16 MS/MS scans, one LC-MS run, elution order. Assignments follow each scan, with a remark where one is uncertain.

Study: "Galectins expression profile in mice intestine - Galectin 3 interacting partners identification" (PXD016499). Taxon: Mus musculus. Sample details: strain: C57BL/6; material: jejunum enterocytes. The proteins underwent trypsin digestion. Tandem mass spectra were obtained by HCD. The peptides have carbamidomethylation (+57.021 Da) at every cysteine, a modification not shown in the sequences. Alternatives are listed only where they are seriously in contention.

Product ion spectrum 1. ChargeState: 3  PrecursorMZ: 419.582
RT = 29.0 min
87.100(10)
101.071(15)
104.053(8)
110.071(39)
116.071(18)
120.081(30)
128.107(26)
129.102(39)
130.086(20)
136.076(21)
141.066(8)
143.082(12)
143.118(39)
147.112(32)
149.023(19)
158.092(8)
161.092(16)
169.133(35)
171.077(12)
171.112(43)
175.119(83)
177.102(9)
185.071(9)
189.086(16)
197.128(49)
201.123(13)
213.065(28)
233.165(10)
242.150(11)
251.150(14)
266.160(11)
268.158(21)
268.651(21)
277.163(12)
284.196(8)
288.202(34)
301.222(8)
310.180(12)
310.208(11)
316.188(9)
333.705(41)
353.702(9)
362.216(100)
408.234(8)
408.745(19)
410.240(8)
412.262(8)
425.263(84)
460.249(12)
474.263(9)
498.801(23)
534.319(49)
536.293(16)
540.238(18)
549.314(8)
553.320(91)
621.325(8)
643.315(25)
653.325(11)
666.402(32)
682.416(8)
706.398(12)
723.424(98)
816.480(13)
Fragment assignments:
* 147.11 = y1
* 412.26 = y3
* 816.48 = y7
* 408.75 = y7²⁺
* 474.26 = y8²⁺
* 197.13 = b2
* 310.21 = b3
* 129.10 = y1-H2O
* 130.09 = y1-NH3
* 169.13 = a2
* 104.05 = imm. M
* 110.07 = imm. H
Proposed sequence: [+26.0157]-IGIMPGHIHKK
Conf.: tentative

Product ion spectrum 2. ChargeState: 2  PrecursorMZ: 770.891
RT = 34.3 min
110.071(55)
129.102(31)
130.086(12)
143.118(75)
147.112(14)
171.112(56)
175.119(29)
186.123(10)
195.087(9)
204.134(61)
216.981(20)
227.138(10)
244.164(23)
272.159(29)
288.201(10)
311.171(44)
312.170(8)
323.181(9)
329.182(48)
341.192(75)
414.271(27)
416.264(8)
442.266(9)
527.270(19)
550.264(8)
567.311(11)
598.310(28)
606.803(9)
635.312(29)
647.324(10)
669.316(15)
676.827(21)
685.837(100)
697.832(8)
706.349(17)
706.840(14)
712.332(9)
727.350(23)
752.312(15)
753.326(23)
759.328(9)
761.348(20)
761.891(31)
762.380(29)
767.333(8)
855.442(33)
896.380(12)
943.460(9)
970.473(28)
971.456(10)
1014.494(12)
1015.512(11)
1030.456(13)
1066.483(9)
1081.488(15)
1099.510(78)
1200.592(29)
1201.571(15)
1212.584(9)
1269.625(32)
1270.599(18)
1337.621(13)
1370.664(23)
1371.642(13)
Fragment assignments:
* 147.11 = y1
* 204.13 = y2
* 341.19 = y3
* 527.27 = y4
* 598.31 = y5
* 727.35 = y6
* 855.44 = y7
* 970.47 = y8
* 1099.51 = y9
* 550.26 = y9²⁺
* 1212.58 = y10
* 606.80 = y10²⁺
* 1269.63 = y11
* 635.31 = y11²⁺
* 1370.66 = y12
* 685.84 = y12²⁺
* 171.11 = b2
* 272.16 = b3
* 329.18 = b4
* 442.27 = b5
* 943.46 = b9
* 1014.49 = b10
* 1200.59 = b11
* 669.32 = b12²⁺
* 697.83 = b13²⁺
* 129.10 = y1-H2O
* 130.09 = y1-NH3
* 186.12 = y2-H2O
* 323.18 = y3-H2O
* 1081.49 = y9-H2O
* 676.83 = y12-H2O²⁺
* 311.17 = b4-H2O
* 143.12 = a2
* 244.16 = a3
* 414.27 = a5
* 761.89 = precursor-H2O²⁺
* 762.38 = precursor-NH3²⁺
* 195.09 = int(HG)
* 110.07 = imm. H
Proposed sequence: GITGIEDKEAWHGK
Conf.: firm
Monoisotopic mass: 1539.7682 Da
Residues whose order the peaks leave open: G1-I2

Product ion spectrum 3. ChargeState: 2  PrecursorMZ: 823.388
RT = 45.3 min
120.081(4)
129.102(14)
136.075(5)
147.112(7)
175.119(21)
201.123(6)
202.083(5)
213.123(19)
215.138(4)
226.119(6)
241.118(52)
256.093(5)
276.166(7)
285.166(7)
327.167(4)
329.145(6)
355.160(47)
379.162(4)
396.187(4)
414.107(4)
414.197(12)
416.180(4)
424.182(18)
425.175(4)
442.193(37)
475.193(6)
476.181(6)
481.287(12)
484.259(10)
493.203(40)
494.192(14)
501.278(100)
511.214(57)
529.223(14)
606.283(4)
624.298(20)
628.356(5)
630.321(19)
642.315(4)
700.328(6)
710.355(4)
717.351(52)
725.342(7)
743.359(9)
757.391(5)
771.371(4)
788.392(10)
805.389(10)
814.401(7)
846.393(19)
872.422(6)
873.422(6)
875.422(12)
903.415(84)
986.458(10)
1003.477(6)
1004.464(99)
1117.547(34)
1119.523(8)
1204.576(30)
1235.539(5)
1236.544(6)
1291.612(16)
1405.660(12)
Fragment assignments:
* 175.12 = y1
* 276.17 = y2
* 501.28 = y4
* 630.32 = y5
* 717.35 = y6
* 846.39 = y7
* 903.42 = y8
* 1004.46 = y9
* 1117.55 = y10
* 1204.58 = y11
* 1291.61 = y12
* 1405.66 = y13
* 241.12 = b2
* 355.16 = b3
* 442.19 = b4
* 529.22 = b5
* 642.32 = b6
* 743.36 = b7
* 700.33 = y6-NH3
* 986.46 = y9-H2O
* 424.18 = b4-H2O
* 511.21 = b5-H2O
* 624.30 = b6-H2O
* 725.34 = b7-H2O
* 213.12 = a2
* 327.17 = a3
* 414.20 = a4
* 201.12 = int(SL)
* 202.08 = int(NS)
* 215.14 = int(LT)
* 226.12 = int(PQ)
Proposed sequence: [+26.0157]-VDNSSLTGESEPQTR
Conf.: good
Monoisotopic mass: 1644.7591 Da
Residues whose order the peaks leave open: V1-D2, P12-Q13

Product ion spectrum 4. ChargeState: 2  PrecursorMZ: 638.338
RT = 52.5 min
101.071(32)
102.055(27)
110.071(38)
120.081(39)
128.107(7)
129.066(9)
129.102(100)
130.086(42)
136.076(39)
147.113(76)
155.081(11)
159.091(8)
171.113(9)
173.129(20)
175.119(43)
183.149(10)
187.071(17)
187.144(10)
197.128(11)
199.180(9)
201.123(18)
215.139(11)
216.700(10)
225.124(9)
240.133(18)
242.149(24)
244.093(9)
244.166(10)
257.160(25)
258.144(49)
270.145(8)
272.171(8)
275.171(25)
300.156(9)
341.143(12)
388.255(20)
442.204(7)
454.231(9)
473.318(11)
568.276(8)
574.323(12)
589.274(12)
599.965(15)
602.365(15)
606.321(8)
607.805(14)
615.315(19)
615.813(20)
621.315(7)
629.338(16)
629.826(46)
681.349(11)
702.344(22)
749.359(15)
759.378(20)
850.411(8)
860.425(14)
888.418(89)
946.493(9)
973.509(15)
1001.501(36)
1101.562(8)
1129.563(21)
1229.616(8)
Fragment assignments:
* 147.11 = y1
* 275.17 = y2
* 388.26 = y3
* 574.32 = y5
* 442.20 = b3
* 589.27 = b4
* 759.38 = b6
* 888.42 = b7
* 1001.50 = b8
* 1129.56 = b9
* 129.10 = y1-H2O
* 130.09 = y1-NH3
* 257.16 = y2-H2O
* 258.14 = y2-NH3
* 946.49 = y8-NH3
* 860.43 = a7
* 973.51 = a8
* 1101.56 = a9
* 629.34 = precursor-H2O²⁺
* 629.83 = precursor-NH3²⁺
* 171.11 = int(LG)
* 187.07 = int(GE)
* 242.15 = int(LQ)
* 244.09 = int(NE)
* 300.16 = int(LGE)
* 101.07 = imm. Q
* 102.06 = imm. E
* 120.08 = imm. F
Proposed sequence: [+42.0106]-RNEFLGELQK
Conf.: speculative

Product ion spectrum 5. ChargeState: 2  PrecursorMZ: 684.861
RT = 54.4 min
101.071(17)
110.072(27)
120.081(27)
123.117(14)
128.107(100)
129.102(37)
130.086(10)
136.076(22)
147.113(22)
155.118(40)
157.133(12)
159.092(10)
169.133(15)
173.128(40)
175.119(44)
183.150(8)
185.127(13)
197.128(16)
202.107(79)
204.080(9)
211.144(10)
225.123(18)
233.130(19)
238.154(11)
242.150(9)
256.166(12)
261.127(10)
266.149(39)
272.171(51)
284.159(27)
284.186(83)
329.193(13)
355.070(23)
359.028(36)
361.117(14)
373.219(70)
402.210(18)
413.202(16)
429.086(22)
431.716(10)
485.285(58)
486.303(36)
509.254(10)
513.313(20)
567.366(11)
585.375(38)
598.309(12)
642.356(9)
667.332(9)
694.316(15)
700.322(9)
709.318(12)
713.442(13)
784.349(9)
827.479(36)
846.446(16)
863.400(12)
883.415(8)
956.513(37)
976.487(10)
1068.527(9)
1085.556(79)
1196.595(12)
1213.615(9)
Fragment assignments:
* 175.12 = y1
* 272.17 = y2
* 373.22 = y3
* 486.30 = y4
* 585.38 = y5
* 827.48 = y7
* 956.51 = y8
* 1085.56 = y9
* 1213.62 = y10
* 284.16 = b2
* 413.20 = b3
* 784.35 = b6
* 883.42 = b7
* 567.37 = y5-H2O
* 284.19 = y5-H2O²⁺
* 1068.53 = y9-NH3
* 1196.60 = y10-NH3
* 598.31 = y10-H2O²⁺
* 266.15 = b2-H2O
* 128.11 = a1
* 256.17 = a2
* 101.07 = imm. Q
Proposed sequence: [+42.0106]-LQEENQVITPR
Conf.: good
Monoisotopic mass: 1367.7045 Da
Residues whose order the peaks leave open: N5-Q6

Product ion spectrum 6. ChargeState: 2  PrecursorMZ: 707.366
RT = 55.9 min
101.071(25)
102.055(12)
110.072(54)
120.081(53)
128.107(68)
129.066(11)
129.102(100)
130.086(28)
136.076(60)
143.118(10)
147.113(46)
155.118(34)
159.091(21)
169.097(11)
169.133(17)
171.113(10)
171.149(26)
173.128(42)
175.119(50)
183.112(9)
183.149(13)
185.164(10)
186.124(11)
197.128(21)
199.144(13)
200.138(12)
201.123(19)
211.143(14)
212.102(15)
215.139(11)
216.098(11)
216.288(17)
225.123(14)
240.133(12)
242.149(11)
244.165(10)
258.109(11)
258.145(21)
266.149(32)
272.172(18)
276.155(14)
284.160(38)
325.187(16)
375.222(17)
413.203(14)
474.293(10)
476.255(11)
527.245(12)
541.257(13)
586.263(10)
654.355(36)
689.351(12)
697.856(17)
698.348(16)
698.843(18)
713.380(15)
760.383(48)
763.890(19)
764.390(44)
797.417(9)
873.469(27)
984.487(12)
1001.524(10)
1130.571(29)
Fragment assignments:
* 147.11 = y1
* 276.16 = y2
* 375.22 = y3
* 474.29 = y4
* 760.38 = y7
* 873.47 = y8
* 1001.52 = y9
* 1130.57 = y10
* 284.16 = b2
* 413.20 = b3
* 541.26 = b4
* 129.10 = y1-H2O
* 130.09 = y1-NH3
* 258.15 = y2-H2O
* 984.49 = y9-NH3
* 266.15 = b2-H2O
* 128.11 = a1
* 698.84 = precursor-NH3²⁺
* 101.07 = imm. Q
* 102.06 = imm. E
Proposed sequence: [+42.0106]-LQEQLGNDVVEK
Conf.: good
Monoisotopic mass: 1412.7147 Da
Residues whose order the peaks leave open: L1-Q2, G6-D8

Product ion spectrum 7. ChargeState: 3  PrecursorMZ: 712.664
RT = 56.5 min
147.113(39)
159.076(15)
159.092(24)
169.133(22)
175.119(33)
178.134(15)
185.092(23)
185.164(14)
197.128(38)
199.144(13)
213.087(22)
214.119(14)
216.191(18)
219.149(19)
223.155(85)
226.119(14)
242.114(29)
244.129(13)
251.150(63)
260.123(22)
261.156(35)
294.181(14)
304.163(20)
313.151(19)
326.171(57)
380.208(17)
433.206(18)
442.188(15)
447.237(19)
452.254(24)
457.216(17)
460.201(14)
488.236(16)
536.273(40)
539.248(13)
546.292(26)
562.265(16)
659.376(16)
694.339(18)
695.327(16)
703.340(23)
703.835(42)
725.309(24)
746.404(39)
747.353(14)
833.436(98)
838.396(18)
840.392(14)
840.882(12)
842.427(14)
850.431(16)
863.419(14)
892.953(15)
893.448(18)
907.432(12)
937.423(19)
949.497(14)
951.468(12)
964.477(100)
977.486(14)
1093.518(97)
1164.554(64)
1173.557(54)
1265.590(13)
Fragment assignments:
* 147.11 = y1
* 536.27 = y4
* 1093.52 = y9
* 1164.55 = y10
* 1265.59 = y11
* 747.35 = y13²⁺
* 840.39 = y14²⁺
* 197.13 = b2
* 326.17 = b3
* 457.22 = b4
* 260.12 = y4-NH3²⁺
* 840.88 = b15-NH3²⁺
* 169.13 = a2
* 226.12 = int(TAA-H2O)
* 244.13 = int(TAA)
* 159.09 = imm. W
Proposed sequence: [+26.0157]-LGEMWNNTAADDKQPYEK
Conf.: good
Monoisotopic mass: 2134.9630 Da
Residues whose order the peaks leave open: L1-G2, A10-Q14, P15-E17

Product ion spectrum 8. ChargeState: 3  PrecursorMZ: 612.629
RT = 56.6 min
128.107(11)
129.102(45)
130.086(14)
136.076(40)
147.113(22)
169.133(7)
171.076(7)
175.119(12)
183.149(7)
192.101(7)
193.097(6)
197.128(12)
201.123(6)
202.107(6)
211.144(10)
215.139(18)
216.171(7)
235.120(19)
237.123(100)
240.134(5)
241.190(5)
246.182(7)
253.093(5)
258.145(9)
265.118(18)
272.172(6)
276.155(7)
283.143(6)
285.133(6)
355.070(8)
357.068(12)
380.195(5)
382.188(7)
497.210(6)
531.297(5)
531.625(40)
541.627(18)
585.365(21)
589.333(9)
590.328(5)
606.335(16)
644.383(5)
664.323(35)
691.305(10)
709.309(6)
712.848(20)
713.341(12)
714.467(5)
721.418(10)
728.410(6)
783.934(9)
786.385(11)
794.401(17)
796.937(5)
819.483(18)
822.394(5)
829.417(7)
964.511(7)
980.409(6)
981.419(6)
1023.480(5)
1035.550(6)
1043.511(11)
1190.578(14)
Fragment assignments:
* 147.11 = y1
* 246.18 = y2
* 589.33 = y6
* 829.42 = y8
* 1043.51 = y10
* 1190.58 = y11
* 664.32 = y12²⁺
* 712.85 = y13²⁺
* 786.39 = y14²⁺
* 265.12 = b2
* 129.10 = y1-H2O
* 130.09 = y1-NH3
* 258.15 = y5-NH3²⁺
* 237.12 = a2
* 382.19 = int(FPH)
* 136.08 = imm. Y
Proposed sequence: TYFPHFDVSH[+15.9949]GSAQVK
Conf.: fair

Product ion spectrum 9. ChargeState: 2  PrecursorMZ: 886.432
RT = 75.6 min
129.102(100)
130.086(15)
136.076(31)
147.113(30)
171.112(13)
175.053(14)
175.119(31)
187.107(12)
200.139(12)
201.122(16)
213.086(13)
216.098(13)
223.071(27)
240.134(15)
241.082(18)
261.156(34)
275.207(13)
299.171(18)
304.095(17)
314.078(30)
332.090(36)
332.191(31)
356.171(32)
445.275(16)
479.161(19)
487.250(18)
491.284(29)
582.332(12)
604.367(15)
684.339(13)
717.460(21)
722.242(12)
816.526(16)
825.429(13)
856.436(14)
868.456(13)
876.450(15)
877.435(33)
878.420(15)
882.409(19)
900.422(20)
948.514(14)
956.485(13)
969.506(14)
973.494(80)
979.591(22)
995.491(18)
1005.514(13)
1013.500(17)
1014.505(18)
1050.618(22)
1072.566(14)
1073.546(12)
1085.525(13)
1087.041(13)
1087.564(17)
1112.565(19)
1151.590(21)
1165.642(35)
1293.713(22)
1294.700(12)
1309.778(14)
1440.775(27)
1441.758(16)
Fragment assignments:
* 147.11 = y1
* 275.21 = y2
* 491.28 = y4
* 604.37 = y5
* 717.46 = y6
* 816.53 = y7
* 979.59 = y8
* 1050.62 = y9
* 1165.64 = y10
* 1293.71 = y11
* 1440.78 = y12
* 332.09 = b2
* 479.16 = b3
* 722.24 = b5
* 129.10 = y1-H2O
* 130.09 = y1-NH3
* 314.08 = b2-H2O
* 175.05 = a1
* 304.10 = a2
* 877.44 = precursor-H2O²⁺
* 136.08 = imm. Y
Proposed sequence: [+42.0106]-CEFQDAYVLLSEKK
Conf.: good
Monoisotopic mass: 1770.8498 Da
Residues whose order the peaks leave open: C1-E2, S11-E12

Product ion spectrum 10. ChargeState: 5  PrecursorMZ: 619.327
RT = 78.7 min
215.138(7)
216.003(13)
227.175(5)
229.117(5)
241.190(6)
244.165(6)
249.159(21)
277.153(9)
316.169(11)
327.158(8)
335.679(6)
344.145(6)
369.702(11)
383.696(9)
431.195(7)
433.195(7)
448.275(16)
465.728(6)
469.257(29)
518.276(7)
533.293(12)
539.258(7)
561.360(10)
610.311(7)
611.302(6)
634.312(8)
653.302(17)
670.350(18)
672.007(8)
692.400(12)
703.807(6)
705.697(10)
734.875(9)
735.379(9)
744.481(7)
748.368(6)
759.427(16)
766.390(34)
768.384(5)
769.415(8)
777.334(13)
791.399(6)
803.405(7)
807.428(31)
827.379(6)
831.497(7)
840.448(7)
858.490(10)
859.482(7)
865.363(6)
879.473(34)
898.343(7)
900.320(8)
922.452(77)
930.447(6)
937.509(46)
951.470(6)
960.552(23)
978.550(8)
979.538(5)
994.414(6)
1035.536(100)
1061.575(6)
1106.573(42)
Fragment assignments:
* 533.29 = y5
* 670.35 = y6
* 335.68 = y6²⁺
* 769.42 = y7
* 840.45 = y8
* 937.51 = y9
* 469.26 = y9²⁺
* 734.88 = y14²⁺
* 803.41 = y15²⁺
* 634.31 = y18³⁺
* 672.01 = y19³⁺
* 705.70 = y20³⁺
* 653.30 = b5
* 327.16 = b5²⁺
* 766.39 = b6
* 383.70 = b6²⁺
* 879.47 = b7
* 978.55 = b8
* 748.37 = b6-H2O
* 1061.58 = b9-H2O
* 241.19 = a2
* 431.20 = int(PADF)
* 433.20 = int(ASHH)
* 735.38 = y14²⁺ isotope
Proposed sequence: [+42.0106]-LLSHCLLVTLASHHPADFTPAVHASLDK
Conf.: speculative

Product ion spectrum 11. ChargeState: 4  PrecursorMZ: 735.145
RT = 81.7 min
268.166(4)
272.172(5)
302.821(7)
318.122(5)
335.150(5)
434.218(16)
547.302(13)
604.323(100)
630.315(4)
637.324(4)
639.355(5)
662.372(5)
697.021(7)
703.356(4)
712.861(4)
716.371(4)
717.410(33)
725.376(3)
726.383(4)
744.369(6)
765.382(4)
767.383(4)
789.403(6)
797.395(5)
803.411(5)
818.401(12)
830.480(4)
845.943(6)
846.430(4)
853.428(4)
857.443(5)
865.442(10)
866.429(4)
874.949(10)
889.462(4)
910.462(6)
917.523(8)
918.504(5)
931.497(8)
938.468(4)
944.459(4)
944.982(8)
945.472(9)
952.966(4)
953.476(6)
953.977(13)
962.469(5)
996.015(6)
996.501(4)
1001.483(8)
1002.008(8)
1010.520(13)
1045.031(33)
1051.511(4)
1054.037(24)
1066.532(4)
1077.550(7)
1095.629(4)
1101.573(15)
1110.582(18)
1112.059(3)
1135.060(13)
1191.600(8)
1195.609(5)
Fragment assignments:
* 335.15 = y2
* 434.22 = y3
* 547.30 = y4
* 604.32 = y5
* 717.41 = y6
* 917.52 = y8
* 789.40 = b14²⁺
* 845.94 = b15²⁺
* 910.46 = b16²⁺
* 953.98 = b17²⁺
* 1010.52 = b18²⁺
* 1054.04 = b19²⁺
* 1110.58 = b20²⁺
* 318.12 = y2-NH3
* 944.98 = b17-H2O²⁺
* 945.47 = b17-NH3²⁺
* 1002.01 = b18-NH3²⁺
* 1045.03 = b19-H2O²⁺
* 1101.57 = b20-H2O²⁺
Proposed sequence: ALEELAEGRKEDHVLESLSLLGLVCR isolated at M+1
Conf.: good
Monoisotopic mass: 2935.5437 Da
Residues whose order the peaks leave open: A1-V14, C25-R26

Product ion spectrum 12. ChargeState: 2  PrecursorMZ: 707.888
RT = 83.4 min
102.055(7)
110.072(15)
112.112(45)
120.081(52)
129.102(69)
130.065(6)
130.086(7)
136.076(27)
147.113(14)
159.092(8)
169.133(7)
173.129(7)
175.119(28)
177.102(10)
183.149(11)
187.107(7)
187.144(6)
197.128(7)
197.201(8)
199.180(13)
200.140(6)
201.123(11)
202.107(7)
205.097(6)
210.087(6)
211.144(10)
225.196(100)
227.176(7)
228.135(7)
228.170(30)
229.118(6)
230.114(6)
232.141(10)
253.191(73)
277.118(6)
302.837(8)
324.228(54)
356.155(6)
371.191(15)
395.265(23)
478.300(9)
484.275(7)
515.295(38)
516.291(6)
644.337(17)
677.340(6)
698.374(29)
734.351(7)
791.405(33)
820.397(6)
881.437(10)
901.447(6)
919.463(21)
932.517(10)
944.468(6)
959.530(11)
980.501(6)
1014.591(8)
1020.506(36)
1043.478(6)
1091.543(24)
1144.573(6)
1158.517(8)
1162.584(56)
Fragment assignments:
* 175.12 = y1
* 515.30 = y5
* 644.34 = y6
* 791.41 = y7
* 919.46 = y8
* 1020.51 = y9
* 1091.54 = y10
* 1162.58 = y11
* 253.19 = b2
* 324.23 = b3
* 395.27 = b4
* 901.45 = y8-H2O
* 1144.57 = y11-H2O
* 478.30 = b5-H2O
* 980.50 = b9-NH3
* 112.11 = a1
* 225.20 = a2
* 230.11 = int(TQ)
* 277.12 = int(FE)
* 102.06 = imm. E
* 120.08 = imm. F
Proposed sequence: [+26.0157]-ILAATQFEPTAAR
Conf.: fair

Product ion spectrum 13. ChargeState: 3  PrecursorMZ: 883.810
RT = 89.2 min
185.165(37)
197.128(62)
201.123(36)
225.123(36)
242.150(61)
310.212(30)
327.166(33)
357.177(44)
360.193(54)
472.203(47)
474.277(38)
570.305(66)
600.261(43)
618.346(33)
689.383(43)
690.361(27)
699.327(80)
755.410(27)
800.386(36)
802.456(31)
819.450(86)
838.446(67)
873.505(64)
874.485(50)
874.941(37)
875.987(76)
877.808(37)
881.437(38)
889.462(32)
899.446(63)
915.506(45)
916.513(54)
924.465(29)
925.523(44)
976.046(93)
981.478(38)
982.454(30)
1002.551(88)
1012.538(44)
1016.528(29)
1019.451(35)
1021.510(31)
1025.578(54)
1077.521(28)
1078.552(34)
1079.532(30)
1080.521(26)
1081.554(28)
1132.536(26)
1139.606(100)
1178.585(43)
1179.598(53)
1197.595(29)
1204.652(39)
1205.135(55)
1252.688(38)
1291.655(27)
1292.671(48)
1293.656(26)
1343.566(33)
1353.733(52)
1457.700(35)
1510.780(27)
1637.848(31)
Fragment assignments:
* 618.35 = y6
* 689.38 = y7
* 802.46 = y8
* 873.51 = y9
* 1002.55 = y10
* 1139.61 = y11
* 570.31 = y11²⁺
* 1252.69 = y12
* 1353.73 = y13
* 755.41 = y15²⁺
* 819.45 = y17²⁺
* 875.99 = y18²⁺
* 925.52 = y19²⁺
* 976.05 = y20²⁺
* 1025.58 = y21²⁺
* 1204.65 = y24²⁺
* 242.15 = b2
* 357.18 = b3
* 472.20 = b4
* 600.26 = b5
* 699.33 = b6
* 800.39 = b7
* 899.45 = b8
* 1012.54 = b9
* 1197.60 = b12
* 924.47 = b18²⁺
* 1016.53 = b20²⁺
* 916.51 = y19-H2O²⁺
* 225.12 = b2-NH3
* 881.44 = b8-H2O
* 1179.60 = b12-H2O
* 690.36 = b14-H2O²⁺
* 877.81 = precursor-H2O³⁺
* 201.12 = int(VT)
Proposed sequence: [+26.0157]-SKDDQVTVIGAGVTLHEALAAAESLK
Conf.: good
Monoisotopic mass: 2648.4021 Da
Residues whose order the peaks leave open: S1-K2, G10-A11, A21-K26

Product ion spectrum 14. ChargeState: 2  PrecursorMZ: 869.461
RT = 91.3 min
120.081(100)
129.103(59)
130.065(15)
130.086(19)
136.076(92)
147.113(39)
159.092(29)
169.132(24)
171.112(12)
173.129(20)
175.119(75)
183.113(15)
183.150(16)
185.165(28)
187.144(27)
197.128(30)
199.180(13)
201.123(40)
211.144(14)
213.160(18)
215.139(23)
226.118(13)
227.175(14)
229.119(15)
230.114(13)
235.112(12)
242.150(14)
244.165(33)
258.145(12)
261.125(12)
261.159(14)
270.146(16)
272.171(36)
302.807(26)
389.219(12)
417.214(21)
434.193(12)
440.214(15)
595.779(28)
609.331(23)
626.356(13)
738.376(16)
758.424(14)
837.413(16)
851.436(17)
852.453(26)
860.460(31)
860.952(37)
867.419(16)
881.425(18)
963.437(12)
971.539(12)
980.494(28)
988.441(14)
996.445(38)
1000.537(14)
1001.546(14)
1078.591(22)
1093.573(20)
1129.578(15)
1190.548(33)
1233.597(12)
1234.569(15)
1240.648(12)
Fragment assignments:
* 175.12 = y1
* 609.33 = y5
* 738.38 = y6
* 867.42 = y7
* 980.49 = y8
* 1093.57 = y9
* 1240.65 = y10
* 758.42 = b6
* 1000.54 = b8
* 1129.58 = b9
* 860.46 = precursor-H2O²⁺
* 860.95 = precursor-NH3²⁺
* 120.08 = imm. F
* 1001.55 = b8 isotope
Proposed sequence: [+42.0106]-RGELFLLEESSIFR
Conf.: fair

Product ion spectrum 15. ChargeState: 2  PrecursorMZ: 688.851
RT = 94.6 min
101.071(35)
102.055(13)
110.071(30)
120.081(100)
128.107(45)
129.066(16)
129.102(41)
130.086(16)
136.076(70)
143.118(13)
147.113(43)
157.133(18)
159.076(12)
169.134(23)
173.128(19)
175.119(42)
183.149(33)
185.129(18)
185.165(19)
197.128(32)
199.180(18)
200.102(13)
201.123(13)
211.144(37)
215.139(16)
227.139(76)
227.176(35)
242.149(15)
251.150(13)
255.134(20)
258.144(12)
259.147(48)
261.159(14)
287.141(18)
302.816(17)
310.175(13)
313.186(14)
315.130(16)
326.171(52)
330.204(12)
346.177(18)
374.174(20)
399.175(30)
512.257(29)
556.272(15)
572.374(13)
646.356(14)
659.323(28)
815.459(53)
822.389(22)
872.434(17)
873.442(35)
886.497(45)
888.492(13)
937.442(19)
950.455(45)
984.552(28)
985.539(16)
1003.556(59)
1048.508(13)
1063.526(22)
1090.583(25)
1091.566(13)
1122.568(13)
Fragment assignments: no ion series assigned
Proposed sequence: unknown

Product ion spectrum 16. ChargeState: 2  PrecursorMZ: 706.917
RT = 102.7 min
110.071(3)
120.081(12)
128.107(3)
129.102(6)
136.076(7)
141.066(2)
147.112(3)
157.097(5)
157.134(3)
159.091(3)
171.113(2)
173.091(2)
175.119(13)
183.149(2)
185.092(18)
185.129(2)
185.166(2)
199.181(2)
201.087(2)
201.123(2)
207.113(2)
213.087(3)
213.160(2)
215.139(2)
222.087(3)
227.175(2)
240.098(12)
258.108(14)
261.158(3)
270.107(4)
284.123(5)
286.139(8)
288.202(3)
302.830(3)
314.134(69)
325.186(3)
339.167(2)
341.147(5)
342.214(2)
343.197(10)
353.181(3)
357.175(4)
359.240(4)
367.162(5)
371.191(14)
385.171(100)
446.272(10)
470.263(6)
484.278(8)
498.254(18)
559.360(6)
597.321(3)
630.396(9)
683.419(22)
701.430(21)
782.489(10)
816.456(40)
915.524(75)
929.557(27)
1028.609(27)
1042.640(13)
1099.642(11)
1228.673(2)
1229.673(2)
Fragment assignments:
* 175.12 = y1
* 359.24 = y3
* 683.42 = y6
* 342.21 = y6²⁺
* 782.49 = y7
* 929.56 = y8
* 1042.64 = y9
* 201.09 = b2
* 258.11 = b3
* 371.19 = b4
* 484.28 = b5
* 240.10 = b3-H2O
* 353.18 = b4-H2O
* 173.09 = a2
* 343.20 = a4
* 325.19 = int(PNI)
* 120.08 = imm. F
Proposed sequence: [+42.0106]-ASGLLFVPNILAR
Conf.: good
Monoisotopic mass: 1411.8187 Da
Residues whose order the peaks leave open: A1-S2, P8-I10, L11-A12